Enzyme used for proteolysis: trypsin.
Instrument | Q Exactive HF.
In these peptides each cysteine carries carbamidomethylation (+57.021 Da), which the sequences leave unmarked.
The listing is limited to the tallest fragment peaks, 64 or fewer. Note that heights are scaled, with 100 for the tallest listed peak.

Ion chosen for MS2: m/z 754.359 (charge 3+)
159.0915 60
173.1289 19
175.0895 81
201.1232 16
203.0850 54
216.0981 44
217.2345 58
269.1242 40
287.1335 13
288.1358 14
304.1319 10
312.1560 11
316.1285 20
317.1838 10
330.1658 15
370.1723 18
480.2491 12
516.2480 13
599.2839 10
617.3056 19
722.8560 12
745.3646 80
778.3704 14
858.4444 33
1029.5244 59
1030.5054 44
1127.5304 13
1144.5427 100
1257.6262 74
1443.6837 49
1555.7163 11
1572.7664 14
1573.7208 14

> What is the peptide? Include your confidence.
AMTNATVEWIDGNLGAHTTMK [very strong, 99%]

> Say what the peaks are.
imm(W) 159.09 | TV-CO internal 173.13 | a2 175.09 | TV internal 201.12 | b2 203.09 | TN internal 216.10 | TNA-H2O internal 269.12 | TNA internal 287.13 | EW-CO internal 288.14 | b3 304.13 | TVE-H2O internal 312.16 | EW internal 316.13 | TVE internal 330.17 | y4 480.25 | TVEW internal 516.25 | y5 617.31 | y7 745.36 | y14-NH3^2+ 778.37 | y8 858.44 | y10 1029.52 | y11 1144.54 | y12 1257.63 | b15-H2O 1555.72 | y14 1572.77 | b15 1573.72